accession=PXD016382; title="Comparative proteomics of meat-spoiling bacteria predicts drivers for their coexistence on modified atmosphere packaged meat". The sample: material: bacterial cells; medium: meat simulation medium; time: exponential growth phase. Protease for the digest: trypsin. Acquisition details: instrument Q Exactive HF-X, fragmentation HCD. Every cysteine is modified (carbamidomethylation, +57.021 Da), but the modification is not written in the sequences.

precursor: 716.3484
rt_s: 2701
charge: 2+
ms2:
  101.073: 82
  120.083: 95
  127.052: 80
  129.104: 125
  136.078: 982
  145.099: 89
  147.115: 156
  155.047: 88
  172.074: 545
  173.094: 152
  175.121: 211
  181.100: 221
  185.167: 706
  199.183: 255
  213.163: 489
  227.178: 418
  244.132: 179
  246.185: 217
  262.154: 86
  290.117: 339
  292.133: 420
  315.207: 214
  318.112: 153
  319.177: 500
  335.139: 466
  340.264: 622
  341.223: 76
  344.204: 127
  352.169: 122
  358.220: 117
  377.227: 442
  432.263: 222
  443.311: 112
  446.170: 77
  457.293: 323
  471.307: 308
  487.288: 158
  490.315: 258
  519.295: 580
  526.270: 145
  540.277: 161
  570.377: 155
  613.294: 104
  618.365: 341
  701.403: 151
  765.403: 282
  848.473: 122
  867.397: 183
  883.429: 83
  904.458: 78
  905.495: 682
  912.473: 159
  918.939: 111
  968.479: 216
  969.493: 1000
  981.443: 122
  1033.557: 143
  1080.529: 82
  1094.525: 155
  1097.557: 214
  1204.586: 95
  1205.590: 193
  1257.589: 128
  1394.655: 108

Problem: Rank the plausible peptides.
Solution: GNYQGFM[+15.9949]VSIGSR
Assignment confidence: 0.99

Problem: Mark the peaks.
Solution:
  969.49 y9
  136.08 immonium Y
  905.50 y9-CH4SO
  519.30 y5
  172.07 b2
  319.18 y3
  335.14 b3
  618.37 y6
  765.40 y7
  432.26 y4
  1097.56 y10
  175.12 y1
  540.28 y10-H2O^2
  912.47 y8
  318.11 b3-NH3
  701.40 y7-CH4SO
  1033.56 y10-CH4SO
  848.47 y8-CH4SO
  120.08 immonium F
  155.05 b2-NH3
  262.15 y2
  1080.53 y10-NH3
  101.07 immonium Q
  446.17 b4-NH3
Likely also present: LVVATGNVHYLNPEDSTYR, charge 3, m/z 716.71; its peaks: b2 213.16, y4 526.27, y7 867.40, y8 981.44, y9 1094.53, y10 1257.59, y11 1394.66